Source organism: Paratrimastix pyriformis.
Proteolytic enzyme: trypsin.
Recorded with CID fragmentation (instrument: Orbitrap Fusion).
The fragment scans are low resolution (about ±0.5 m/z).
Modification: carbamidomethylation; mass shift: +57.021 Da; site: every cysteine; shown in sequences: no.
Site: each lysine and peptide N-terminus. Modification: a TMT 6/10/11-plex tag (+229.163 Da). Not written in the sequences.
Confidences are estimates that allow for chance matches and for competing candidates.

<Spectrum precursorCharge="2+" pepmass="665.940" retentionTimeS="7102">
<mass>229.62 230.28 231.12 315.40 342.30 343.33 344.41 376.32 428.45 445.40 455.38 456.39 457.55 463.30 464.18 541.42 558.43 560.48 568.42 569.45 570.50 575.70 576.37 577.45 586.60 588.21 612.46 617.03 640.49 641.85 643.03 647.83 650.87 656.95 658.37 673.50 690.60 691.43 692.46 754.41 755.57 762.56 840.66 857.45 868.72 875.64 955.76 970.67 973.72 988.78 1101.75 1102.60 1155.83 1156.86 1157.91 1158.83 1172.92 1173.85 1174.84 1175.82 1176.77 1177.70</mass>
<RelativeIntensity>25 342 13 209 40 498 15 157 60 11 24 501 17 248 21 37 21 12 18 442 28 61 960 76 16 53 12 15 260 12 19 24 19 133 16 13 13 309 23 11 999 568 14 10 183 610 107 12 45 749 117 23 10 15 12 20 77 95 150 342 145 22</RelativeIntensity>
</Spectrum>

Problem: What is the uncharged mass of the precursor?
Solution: That works out to 1329.865 Da: (m/z − 1.00728) × 2.

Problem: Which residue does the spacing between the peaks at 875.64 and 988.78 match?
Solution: A gap of 113.14 fits leucine or isoleucine (L/I), residue mass 113.08.

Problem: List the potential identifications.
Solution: IILADLSK, high, 99%

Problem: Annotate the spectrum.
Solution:
m/z 755.57: b5
m/z 576.37: y3
m/z 988.78: y7
m/z 875.64: y6
m/z 762.56: y5
m/z 456.39: b2
m/z 343.33: b1
m/z 569.45: b3
m/z 691.43: y4
m/z 640.49: b4
m/z 463.30: y2
m/z 315.40: a1
m/z 868.72: b6
m/z 376.32: y1
m/z 656.95: precursor-H2O²⁺
m/z 955.76: b7
m/z 577.45: y3+i
m/z 428.45: a2
m/z 541.42: a3
m/z 570.50: b3+i
m/z 692.46: y4+i
m/z 464.18: y2+i
m/z 558.43: y3-H2O
m/z 457.55: b2+i

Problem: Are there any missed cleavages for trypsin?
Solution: Missed cleavages: none.

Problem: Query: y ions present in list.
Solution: y1, y2, y3, y4, y5, y6 and y7.

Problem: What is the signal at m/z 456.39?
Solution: The signal at m/z 456.39 is annotated b2: the first 2 residues (II), charge 1+.

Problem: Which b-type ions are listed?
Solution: b1, b2, b3, b4, b5, b6 and b7.